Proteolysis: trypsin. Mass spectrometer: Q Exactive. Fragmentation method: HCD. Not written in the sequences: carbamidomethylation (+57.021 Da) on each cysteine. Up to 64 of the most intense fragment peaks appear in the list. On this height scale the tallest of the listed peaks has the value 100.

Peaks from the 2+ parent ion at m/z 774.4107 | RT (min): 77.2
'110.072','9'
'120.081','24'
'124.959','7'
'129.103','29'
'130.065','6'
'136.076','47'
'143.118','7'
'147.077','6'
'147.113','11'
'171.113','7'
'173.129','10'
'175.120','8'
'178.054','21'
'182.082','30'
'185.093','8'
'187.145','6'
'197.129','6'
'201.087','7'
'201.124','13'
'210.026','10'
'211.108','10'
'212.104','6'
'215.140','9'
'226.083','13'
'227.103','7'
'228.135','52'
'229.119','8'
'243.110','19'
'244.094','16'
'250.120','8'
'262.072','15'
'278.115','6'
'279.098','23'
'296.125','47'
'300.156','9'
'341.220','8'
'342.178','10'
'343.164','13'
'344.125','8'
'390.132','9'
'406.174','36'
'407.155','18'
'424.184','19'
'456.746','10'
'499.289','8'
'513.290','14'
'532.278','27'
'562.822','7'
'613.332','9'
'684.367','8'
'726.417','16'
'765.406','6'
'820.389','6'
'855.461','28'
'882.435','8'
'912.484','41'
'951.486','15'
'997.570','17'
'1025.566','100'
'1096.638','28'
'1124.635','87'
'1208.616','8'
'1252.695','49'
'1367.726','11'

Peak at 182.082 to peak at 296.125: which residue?
The spacing of 114.043 matches asparagine (N), whose residue mass is 114.043.

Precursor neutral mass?
Taking the proton mass 1.00728 off the m/z and then multiplying by 2 gives 1546.807 Da.

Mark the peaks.
182.082 y(1), 296.125 y(2), 424.184 y(3), 613.332 b(5), 726.417 b(6), 855.461 b(7), 912.484 b(8), 456.746 b(8)++, 1025.566 b(9), 513.290 b(9)++, 1124.635 b(10), 562.822 b(10)++, 1252.695 b(11), 278.115 y(2)-H2O, 279.098 y(2)-NH3, 406.174 y(3)-H2O, 407.155 y(3)-NH3, 997.570 a(9), 1096.638 a(10), 765.406 prec-H2O++, 143.118 int GL-CO, 171.113 int GL, 228.135 int VQ, 243.110 int QN, 300.156 int LEG, 341.220 int LVQ, 342.178 int VQN, 136.076 imm Y

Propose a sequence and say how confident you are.
VLRDELEGLVQNY
Confidence: 99%

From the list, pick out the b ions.
b5, b6, b7, b8, b9, b10 and b11.

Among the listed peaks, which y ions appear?
y1, y2 and y3.

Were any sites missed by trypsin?
The sequence shows 1: after R3.